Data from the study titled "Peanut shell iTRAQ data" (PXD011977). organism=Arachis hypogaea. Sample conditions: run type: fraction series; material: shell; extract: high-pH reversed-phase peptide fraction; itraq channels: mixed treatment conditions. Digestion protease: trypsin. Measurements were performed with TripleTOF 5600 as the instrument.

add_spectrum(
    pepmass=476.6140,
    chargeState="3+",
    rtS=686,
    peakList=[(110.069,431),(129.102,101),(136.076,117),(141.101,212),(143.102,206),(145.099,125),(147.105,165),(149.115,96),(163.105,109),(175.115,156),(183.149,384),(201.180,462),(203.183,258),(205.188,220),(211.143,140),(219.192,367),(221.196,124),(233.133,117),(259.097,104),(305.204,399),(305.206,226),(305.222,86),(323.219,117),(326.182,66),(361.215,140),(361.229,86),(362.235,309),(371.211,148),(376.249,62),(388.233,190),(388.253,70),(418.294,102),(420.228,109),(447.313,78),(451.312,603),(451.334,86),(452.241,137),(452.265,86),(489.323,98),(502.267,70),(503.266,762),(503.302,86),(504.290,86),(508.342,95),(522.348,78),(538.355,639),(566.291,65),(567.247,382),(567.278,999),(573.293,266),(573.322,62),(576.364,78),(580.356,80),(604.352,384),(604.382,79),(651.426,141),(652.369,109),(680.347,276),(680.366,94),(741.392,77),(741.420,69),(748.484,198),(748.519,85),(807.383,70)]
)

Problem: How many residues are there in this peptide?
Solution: 7 amino acid residues.

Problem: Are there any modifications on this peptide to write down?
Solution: Yes, the peptide bears an iTRAQ 8-plex tag on the N-terminus, oxidation on M1 and an iTRAQ 8-plex tag on K7.

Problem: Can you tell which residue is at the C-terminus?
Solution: K, lysine.

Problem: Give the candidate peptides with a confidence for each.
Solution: [iTRAQ8plex]-M[Oxidation]DLPISK[iTRAQ8plex]
Confidence: 0.99

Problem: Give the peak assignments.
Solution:
mz,ion
451.312,y1
538.355,y2
651.426,y3
748.484,y4
452.241,b1
567.278,b2
680.366,b3
652.369,a3